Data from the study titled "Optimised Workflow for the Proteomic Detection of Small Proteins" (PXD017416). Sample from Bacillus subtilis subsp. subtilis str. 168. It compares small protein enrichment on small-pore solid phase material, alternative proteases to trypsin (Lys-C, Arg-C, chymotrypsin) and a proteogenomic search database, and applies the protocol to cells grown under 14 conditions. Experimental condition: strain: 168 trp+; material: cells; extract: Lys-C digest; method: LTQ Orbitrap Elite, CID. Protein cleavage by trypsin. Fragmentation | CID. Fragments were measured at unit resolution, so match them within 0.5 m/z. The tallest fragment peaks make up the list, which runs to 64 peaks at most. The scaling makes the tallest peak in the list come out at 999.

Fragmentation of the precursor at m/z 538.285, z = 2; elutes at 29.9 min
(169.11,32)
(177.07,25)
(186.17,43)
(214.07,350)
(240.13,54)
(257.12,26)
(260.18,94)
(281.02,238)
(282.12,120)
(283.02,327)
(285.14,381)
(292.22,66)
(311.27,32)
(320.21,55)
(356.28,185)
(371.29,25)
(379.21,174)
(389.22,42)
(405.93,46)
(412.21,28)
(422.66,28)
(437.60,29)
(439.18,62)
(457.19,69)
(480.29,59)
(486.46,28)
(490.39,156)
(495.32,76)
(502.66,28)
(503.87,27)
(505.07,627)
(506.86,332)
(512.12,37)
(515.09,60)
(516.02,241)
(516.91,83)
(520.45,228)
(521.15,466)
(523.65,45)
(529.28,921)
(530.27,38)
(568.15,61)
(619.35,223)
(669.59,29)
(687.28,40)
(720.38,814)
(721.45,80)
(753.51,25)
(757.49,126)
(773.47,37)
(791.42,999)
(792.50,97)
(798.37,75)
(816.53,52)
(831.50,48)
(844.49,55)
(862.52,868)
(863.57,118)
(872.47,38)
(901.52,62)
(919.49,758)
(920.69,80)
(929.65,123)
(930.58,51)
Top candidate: (cam)-VGAATETELK
Certainty: likely, 80%
Precursor neutral mass: 1074.555 Da
Matched peaks: 260.18: y2 +LK; 389.22: y3 +E; 490.39: y4 +T; 619.35: y5 +E; 720.38: y6 +T; 791.42: y7 +A; 862.52: y8 +A; 919.49: y9 +G; 214.07: b2 +(cam)-VG; 285.14: b3 +A; 356.28: b4 +A; 457.19: b5 +T; 687.28: b7 +ET; 816.53: b8 +E; 371.29: y3-H2O; 773.47: y7-H2O; 844.49: y8-H2O; 439.18: b5-H2O; 798.37: b8-H2O; 186.17: a2; 257.12: a3; 529.28: precursor-H2O 2+; 721.45: y6 isotope; 792.50: y7 isotope; 863.57: y8 isotope; 920.69: y9 isotope